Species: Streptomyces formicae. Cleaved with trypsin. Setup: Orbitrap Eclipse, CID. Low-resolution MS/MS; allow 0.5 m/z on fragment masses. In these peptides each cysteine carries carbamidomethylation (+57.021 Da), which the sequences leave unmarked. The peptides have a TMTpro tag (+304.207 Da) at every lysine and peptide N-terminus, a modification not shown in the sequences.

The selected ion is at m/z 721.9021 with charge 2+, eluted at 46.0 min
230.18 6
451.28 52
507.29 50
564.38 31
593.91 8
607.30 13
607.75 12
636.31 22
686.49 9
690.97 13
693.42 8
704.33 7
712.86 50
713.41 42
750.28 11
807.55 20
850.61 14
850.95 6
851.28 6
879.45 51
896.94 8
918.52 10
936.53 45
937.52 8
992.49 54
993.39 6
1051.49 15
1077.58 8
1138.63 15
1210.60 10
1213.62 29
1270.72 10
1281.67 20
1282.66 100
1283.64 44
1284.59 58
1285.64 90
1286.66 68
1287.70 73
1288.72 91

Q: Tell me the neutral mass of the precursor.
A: A neutral mass of 1441.790 Da follows from (m/z − 1.00728) × 2.

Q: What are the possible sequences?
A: SDENELK 99%

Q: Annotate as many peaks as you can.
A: 992.49 -> b6; 451.28 -> y1; 879.45 -> b5; 712.86 -> prec-H2O 2+; 507.29 -> b2; 936.53 -> y5; 564.38 -> y2; 636.31 -> b3; 807.55 -> y4; 1051.49 -> y6; 750.28 -> b4; 918.52 -> y5-H2O; 693.42 -> y3; 937.52 -> y5 M+1; 993.39 -> b6 M+1; 851.28 -> a5